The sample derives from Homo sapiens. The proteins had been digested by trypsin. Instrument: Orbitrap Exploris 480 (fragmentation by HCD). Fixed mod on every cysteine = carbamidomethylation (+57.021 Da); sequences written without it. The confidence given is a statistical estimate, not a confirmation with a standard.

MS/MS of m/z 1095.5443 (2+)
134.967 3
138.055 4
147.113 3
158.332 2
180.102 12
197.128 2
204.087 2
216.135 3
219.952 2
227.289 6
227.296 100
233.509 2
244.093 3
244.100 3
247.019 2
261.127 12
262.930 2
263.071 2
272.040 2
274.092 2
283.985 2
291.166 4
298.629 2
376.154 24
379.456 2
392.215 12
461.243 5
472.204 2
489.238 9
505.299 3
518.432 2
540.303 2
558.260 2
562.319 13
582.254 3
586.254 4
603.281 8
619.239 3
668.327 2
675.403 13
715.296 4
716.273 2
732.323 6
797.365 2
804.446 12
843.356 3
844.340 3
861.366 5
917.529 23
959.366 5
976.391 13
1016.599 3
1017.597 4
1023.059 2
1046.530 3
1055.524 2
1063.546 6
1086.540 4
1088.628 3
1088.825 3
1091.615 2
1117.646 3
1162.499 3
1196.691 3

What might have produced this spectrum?
- LM[Oxidation]DLNEEDPTVLELGITGSK (confidence 0.99)

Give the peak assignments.
- y1, 147.11
- b2-CH4SO, 197.13
- y2-H2O, 216.14
- internal NE, 244.09
- b2, 261.13
- internal M[Oxidation]D, 263.07
- y3, 291.17
- b3, 376.15
- y4, 392.22
- a4, 461.24
- internal DLNE, 472.20
- b4, 489.24
- y5, 505.30
- internal PTVLE, 540.30
- y6, 562.32
- b5-NH3, 586.25
- b5, 603.28
- b6-CH4SO, 668.33
- y7, 675.40
- b6-NH3, 715.30
- b6, 732.32
- b7-CH4SO, 797.37
- y8, 804.45
- b7-H2O, 843.36
- b7-NH3, 844.34
- b7, 861.37
- y9, 917.53
- b8-NH3, 959.37
- b8, 976.39
- y10, 1016.60
- y10 13C, 1017.60
- parent-CH4SO++, 1063.55
- parent-H2O++, 1086.54
- y11, 1117.65
- y12-H2O, 1196.69

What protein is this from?
Serum paraoxonase/arylesterase 1 (PON1, P27169), residues 87 to 106.

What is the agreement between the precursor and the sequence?
The mass error is -1.5 ppm, as the calculated m/z is 1095.5459.